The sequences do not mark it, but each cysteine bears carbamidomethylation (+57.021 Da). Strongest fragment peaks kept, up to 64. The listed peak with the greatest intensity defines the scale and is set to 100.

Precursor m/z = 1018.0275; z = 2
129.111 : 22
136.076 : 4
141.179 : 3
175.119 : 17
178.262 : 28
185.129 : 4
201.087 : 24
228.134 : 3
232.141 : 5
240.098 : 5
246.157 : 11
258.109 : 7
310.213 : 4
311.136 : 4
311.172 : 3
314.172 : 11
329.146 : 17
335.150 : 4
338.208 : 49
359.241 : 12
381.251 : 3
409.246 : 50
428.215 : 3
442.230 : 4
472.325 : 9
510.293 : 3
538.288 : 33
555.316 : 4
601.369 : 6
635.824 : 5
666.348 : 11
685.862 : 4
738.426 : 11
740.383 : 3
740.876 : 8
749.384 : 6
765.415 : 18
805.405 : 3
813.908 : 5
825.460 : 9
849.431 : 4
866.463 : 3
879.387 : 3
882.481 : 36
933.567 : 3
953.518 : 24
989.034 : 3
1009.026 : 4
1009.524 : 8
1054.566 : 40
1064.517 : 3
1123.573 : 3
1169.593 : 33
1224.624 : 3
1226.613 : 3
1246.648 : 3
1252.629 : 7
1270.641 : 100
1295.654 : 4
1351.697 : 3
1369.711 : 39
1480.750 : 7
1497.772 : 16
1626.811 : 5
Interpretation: [Gln->pyro-Glu]-QLLAEQVTDTAGSHEILAR, 99%
Molecular formula: C87H143N25O31; Theoretical neutral mass: 2034.0382 Da; Precursor error: +1.1 ppm; Bonds covered: 16 of 18; Source protein: Serine acetyltransferase (cysE2, Q2K454); Position in protein: 43-61; Observed mass: 2034.040 Da; Stretches of unproven order: Q1-L3
Peak annotations:
y1	175.119
LA internal	185.129
AE internal	201.087
QV internal	228.134
EQ-H2O internal	240.098
y2	246.157
EQ internal	258.109
a3	310.213
AEQ-H2O internal	311.136
LAE internal	314.172
AEQ internal	329.146
b3	338.208
y3	359.241
a4	381.251
b4	409.246
AEQV internal	428.215
LAEQ internal	442.230
y4	472.325
a5	510.293
b5	538.288
y5	601.369
y12(2+)	635.824
b6	666.348
y6	738.426
y14-H2O(2+)	740.383
y14-NH3(2+)	740.876
y14(2+)	749.384
b7	765.415
y15(2+)	813.908
y7	825.460
y16(2+)	849.431
b8	866.463
y8	882.481
y9	953.518
prec-H2O(2+)	1009.026
prec-NH3(2+)	1009.524
y10	1054.566
y11	1169.593
y12-H2O	1252.629
y12	1270.641
y13-H2O	1351.697
y13	1369.711
y14-NH3	1480.750
y14	1497.772
y15	1626.811

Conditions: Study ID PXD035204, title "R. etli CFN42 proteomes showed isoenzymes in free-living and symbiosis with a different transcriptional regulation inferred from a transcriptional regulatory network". Biological source: Rhizobium etli CFN 42. The sample: strain: CFN42; material: free-living cells; setting: free-living culture; time: 6 h growth; medium: minimal medium with ammonium chloride and succinate. Proteolytic enzyme: trypsin. The instrument was LTQ, and the fragmentation method was HCD.